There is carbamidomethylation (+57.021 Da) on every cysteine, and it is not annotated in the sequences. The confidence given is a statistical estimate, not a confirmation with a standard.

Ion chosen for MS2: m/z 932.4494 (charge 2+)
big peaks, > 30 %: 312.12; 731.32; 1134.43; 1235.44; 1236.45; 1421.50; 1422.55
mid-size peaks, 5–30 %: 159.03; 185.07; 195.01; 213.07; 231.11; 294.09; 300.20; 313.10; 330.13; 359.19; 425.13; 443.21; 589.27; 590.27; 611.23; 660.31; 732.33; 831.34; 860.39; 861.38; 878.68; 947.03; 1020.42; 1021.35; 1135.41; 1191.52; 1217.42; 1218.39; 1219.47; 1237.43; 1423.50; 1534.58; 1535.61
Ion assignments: 359.19 is y3; 589.27 is y5; 660.31 is y6; 731.32 is y7; 860.39 is y8; 1020.42 is y9; 1134.43 is y10; 1235.44 is y11; 1421.50 is y12; 1534.58 is y13; 231.11 is b2; 330.13 is b3; 443.21 is b4; 1217.42 is y11-H2O; 1218.39 is y11-NH3; 213.07 is b2-H2O; 312.12 is b3-H2O; 425.13 is b4-H2O; 611.23 is b5-H2O; 159.03 is W immonium; 590.27 is y5 M+1; 732.33 is y7 M+1; 861.38 is y8 M+1; 1021.35 is y9 M+1; 1135.41 is y10 M+1; 1236.45 is y11 M+1; 1422.55 is y12 M+1; 1535.61 is y13 M+1
Matches:
  ETVLWTNCEAATEIAR 99%
Formula: C79H126N22O28S; Share of listed intensity explained: 87%; Backbone bonds with an ion: 11 of 15; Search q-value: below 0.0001; Protein: Ribonuclease, Rne/Rng family (Tery_0483, Q118Y5); Location: 309-324; Taxon: Trichodesmium erythraeum; Observed mass: 1862.884 Da; Residues whose order the peaks leave open: E1-T2, T12-E13, I14-R16

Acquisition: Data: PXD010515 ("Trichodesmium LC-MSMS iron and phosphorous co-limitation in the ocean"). Species of origin: Trichodesmium erythraeum IMS101. Experimental condition: strain: IMS101. Proteolysis was carried out with trypsin. The measurements were made on Orbitrap Fusion. MS2 resolution: low (0.5 m/z tolerance).